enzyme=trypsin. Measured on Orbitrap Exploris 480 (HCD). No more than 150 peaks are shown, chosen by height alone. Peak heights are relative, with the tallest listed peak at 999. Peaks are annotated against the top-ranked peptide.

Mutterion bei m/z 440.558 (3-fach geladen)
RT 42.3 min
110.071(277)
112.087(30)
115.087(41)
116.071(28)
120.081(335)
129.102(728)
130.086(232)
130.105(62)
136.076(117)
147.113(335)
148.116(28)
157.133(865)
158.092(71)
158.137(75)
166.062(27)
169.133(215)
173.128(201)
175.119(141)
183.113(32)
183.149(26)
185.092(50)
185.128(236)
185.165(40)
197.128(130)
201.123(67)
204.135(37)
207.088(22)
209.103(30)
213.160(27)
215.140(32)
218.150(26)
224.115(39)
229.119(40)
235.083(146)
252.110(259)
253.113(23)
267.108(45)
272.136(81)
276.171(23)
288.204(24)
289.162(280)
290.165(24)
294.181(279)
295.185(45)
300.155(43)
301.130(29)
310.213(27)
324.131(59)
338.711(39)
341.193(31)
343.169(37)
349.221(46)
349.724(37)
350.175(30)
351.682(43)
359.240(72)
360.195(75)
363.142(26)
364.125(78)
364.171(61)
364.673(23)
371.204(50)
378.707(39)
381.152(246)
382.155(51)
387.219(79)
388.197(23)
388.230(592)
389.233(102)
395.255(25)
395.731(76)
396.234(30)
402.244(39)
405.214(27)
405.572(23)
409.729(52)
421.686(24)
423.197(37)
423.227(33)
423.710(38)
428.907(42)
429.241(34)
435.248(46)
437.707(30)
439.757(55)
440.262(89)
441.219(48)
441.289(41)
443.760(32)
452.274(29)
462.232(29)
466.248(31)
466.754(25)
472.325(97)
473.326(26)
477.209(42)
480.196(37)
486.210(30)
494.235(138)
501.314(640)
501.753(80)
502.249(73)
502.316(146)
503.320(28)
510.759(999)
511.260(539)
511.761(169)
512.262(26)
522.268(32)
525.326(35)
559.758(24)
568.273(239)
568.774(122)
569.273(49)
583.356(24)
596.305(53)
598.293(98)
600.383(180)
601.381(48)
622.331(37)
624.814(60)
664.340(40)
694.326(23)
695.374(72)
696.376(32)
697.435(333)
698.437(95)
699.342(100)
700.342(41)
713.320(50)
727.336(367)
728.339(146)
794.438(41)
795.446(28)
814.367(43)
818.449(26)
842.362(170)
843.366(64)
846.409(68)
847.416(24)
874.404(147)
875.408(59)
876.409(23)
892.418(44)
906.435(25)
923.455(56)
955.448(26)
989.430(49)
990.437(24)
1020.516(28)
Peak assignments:
R-NH3 immonium	112.087
F immonium	120.081
y1-H2O+	129.102
y1-NH3+	130.086
y1-H2O+ M+1	130.105
y1+	147.113
y1+ M+1	148.116
a2+	157.133
a2+ M+1	158.137
b2+	185.128
y2-H2O+	276.171
y2+	294.181
y2+ M+1	295.185
b3+	300.155
internal PSR	341.193
y3-H2O+	405.214
y3+	423.227
y7++	462.232
y8-H2O++	501.753
y8++	510.759
y8++ M+1	511.260
y8++ M+2	511.761
y8++ M+3	512.262
y9-NH3++	559.758
y9++	568.273
y9++ M+1	568.774
y9++ M+2	569.273
internal PSRQE	598.293
b6-H2O+	622.331
y10++	624.814
internal PSRQEE	727.336
internal PSRQEE M+1	728.339
y7-NH3+	906.435
y7+	923.455
y8+	1020.516
Interpretation: ALDPSRQEEFK
Match probability: 99%
Chemical formula: C57H90N16O20 | Intensity explained: 43% | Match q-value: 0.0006 | Peptide ends: one end was not made by the enzyme | Residues the ladder does not order: S5-E8